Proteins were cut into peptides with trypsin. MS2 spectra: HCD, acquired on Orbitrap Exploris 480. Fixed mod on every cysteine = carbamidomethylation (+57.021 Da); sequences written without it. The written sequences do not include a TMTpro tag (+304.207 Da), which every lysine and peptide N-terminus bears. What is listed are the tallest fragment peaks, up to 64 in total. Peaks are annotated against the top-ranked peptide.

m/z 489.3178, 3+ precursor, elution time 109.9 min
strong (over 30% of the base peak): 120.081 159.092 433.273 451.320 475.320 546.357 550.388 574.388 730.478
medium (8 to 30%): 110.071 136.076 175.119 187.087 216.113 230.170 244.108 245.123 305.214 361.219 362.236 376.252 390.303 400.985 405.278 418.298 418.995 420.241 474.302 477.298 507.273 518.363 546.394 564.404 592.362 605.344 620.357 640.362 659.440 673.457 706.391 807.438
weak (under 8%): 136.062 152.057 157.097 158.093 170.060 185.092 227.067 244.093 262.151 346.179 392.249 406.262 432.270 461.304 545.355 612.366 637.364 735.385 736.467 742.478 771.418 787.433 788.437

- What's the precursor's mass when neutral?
  Evaluating 3 × (m/z − 1.00728) gives 1464.932 Da.

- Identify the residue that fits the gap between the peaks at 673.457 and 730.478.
  That is a gap of 57.021, so it matches glycine (G) (residue mass 57.021).

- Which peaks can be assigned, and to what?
  451.320 = y1+ +K | 550.388 = y2+ +V | 736.467 = y3+ +W | 418.298 = b1+ +I | 475.320 = b2+ +G | 574.388 = b3+ +V | 673.457 = b4+ +V | 730.478 = b5+ +G | 390.303 = a1+ | 546.394 = a3+ | 157.097 = internal GV | 216.113 = internal GW-CO | 244.108 = internal GW | 159.092 = imm W | 305.214 = intact tag

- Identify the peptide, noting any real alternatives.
  IGVVGWVK
ID confidence: very strong

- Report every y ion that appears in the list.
  y1, y2 and y3.

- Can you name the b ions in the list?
  b1, b2, b3, b4 and b5.

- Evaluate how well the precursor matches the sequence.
  Computed m/z 489.3177, giving +0.1 ppm error.

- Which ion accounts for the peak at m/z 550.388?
  What appears at m/z 550.388 is y2+, namely the last 2 residues (VK), charge 1+.